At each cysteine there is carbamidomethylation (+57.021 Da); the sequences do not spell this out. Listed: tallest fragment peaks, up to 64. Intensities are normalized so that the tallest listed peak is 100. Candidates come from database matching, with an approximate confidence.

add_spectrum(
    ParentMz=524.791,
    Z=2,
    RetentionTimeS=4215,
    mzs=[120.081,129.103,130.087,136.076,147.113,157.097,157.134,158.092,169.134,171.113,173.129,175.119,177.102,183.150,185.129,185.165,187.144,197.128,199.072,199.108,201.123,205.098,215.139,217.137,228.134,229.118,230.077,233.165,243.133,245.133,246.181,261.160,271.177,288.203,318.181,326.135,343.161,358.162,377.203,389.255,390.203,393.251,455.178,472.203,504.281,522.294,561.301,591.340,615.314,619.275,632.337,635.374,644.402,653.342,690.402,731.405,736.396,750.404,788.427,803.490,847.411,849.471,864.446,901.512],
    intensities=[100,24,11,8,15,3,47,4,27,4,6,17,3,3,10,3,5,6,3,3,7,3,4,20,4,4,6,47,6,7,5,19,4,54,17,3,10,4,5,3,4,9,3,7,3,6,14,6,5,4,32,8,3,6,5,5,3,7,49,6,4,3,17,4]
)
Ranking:
1) FLGVAGTDLR (prob. 99%)
Backbone bonds with an ion: 8 of 9; Precursor neutral mass: 1047.567 Da; Stretches of unproven order: T7-D8
Identified fragments: y1 175.12; y2 288.20; y4 504.28; y5 561.30; y6 632.34; y7 731.41; y8 788.43; y9 901.51; b2 261.16; b3 318.18; y1-NH3 158.09; y2-NH3 271.18; y6-NH3 615.31; a2 233.17; GV-CO internal 129.10; GV internal 157.10; LG internal 171.11; DL-CO internal 201.12; GVA internal 228.13; DL internal 229.12; F immonium 120.08

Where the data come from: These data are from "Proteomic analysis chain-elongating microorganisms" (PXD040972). Conditions of this sample: organism: Clostridium kluyveri-dominated enrichment culture; material: cell pellet; medium: mineral medium. Enzyme: trypsin. Run on Q Exactive, fragmented with HCD.